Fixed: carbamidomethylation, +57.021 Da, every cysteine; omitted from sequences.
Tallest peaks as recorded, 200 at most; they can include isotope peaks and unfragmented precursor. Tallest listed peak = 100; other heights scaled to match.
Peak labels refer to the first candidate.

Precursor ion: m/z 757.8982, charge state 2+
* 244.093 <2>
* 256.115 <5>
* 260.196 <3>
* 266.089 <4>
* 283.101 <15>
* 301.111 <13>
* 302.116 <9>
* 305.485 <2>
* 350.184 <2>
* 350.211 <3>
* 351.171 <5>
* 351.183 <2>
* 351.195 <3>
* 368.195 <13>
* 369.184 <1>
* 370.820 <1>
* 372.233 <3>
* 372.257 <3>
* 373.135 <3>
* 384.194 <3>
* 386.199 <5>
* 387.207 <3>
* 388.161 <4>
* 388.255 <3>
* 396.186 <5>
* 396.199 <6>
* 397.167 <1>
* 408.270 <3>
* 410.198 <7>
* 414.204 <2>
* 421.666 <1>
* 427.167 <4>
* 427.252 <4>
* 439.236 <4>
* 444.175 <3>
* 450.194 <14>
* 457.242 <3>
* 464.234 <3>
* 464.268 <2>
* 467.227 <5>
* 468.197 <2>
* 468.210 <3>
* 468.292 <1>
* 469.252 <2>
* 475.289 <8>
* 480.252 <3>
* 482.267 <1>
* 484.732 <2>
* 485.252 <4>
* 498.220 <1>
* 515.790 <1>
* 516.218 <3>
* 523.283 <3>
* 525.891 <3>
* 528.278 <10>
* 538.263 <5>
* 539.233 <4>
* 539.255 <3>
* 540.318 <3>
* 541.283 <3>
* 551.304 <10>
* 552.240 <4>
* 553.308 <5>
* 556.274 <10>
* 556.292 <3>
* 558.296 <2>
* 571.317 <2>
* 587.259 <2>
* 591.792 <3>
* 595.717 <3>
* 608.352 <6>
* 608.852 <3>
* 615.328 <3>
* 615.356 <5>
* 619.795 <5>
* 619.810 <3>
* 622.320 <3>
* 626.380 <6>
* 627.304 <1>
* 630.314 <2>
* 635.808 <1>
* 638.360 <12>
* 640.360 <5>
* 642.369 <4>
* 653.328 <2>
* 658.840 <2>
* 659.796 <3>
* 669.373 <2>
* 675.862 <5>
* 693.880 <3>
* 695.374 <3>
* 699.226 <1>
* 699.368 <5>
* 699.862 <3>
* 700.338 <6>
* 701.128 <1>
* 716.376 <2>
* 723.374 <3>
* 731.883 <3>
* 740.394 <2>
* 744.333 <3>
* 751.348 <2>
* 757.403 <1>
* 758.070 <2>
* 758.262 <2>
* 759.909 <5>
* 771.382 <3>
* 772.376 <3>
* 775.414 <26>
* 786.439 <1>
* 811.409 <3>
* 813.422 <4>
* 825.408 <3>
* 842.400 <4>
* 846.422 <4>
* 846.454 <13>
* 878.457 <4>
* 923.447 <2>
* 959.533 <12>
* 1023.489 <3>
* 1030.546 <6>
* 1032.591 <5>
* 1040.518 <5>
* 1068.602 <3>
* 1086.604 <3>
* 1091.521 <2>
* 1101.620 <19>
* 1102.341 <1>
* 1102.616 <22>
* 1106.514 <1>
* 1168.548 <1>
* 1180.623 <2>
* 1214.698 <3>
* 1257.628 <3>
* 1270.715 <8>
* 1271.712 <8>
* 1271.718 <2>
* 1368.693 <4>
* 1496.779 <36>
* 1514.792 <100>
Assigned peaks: 244.093 b2+, 260.196 y2+, 283.101 b3-H2O+, 301.111 b3+, 388.161 HYS internal, 388.255 y3+, 396.186 b4-H2O+, 397.167 b4-NH3+, 414.204 b4+, 439.236 b9++, 467.227 b5-H2O+, 468.210 b5-NH3+, 475.289 y4+, 485.252 LAHY internal, 515.790 y9++, 516.218 HYSQ internal, 528.278 a6+, 538.263 b6-H2O+, 539.255 b6-NH3+, 551.304 y10++, 556.274 b6+, 619.795 b12-NH3++, 638.360 y5+, 723.374 b8-NH3+, 740.394 b8+, 775.414 y6+, 846.454 y7+, 959.533 y8+, 1023.489 b10-NH3+, 1040.518 b10+, 1101.620 y10+, 1102.616 y10+ 13C, 1214.698 y11+, 1271.712 y12+, 1368.693 b13+, 1514.792 prec+
Candidate sequences:
#1 ENGIAALAHYSQIK 99%
Elemental formula: C67H107N19O21 | Calculated monoisotopic mass: 1513.7889 Da | Precursor mass error: -4.6 ppm | Share of listed intensity explained: 48% | Backbone bonds with an ion: 12 of 13 | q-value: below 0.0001 | Species: Brucella abortus

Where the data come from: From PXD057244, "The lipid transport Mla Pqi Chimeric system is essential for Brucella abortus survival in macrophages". Species: Brucella abortus. Recorded for this sample: material: cell lysate; extract: Strep-tag affinity pull-down of MpcA (MagStrep XT beads). Proteins were subjected to digestion with trypsin. The mass spectrometer used for acquisition was timsTOF Pro.